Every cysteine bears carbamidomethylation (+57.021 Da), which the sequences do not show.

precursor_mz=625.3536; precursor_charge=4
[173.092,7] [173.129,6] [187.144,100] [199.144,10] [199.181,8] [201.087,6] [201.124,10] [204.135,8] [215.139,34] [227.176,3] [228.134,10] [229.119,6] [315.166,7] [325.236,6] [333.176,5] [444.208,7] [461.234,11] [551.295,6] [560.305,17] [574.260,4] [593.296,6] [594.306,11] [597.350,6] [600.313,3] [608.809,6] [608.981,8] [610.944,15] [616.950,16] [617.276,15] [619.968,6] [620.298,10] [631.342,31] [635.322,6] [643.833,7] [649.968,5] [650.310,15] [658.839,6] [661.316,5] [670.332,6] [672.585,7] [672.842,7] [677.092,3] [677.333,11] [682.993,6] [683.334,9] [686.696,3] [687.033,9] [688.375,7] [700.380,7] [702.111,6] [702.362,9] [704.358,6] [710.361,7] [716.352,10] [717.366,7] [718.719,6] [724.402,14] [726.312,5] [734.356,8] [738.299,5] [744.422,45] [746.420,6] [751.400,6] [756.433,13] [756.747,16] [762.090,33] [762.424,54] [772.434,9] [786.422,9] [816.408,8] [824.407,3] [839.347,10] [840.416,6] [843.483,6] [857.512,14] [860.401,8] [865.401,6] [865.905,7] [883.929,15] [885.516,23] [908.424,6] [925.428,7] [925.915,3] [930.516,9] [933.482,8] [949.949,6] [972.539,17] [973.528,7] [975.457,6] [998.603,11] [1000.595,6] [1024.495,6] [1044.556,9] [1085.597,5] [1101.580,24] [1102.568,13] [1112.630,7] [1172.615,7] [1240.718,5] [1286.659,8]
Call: TIILSRQTSVLNAGNSVFNHAKK
Reliability: 0.99
Other candidates: n/a
Modifications: none
Elemental formula: C109H184N34O33
Error: +3.5 ppm
From protein: Highly divergent homeobox (HDX, Q7Z353)
Measured neutral mass: 2497.385 Da
Order not fixed by the main ion series: T1-I2, S5-V10, N19-K23
Matched peaks: a2 187.144, b2 215.139, y10++ 551.295, y5 597.350, y12-NH3++ 635.322, y12++ 643.833, y19+++ 686.696, y13++ 700.380, y20+++ 724.402, y6 744.422, y21+++ 762.090, y21+++ isotope 762.424, y7 843.483, y8 930.516, y9 1044.556, y10 1101.580, y11 1172.615, y12 1286.659

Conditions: The sample is from Homo sapiens. Experimental condition: strain: U2OS; treatment: untreated; time: 0 h; extract: His10-SUMO-2 conjugate purification (denaturing). Proteolysis: trypsin. Peptide fragmentation: HCD.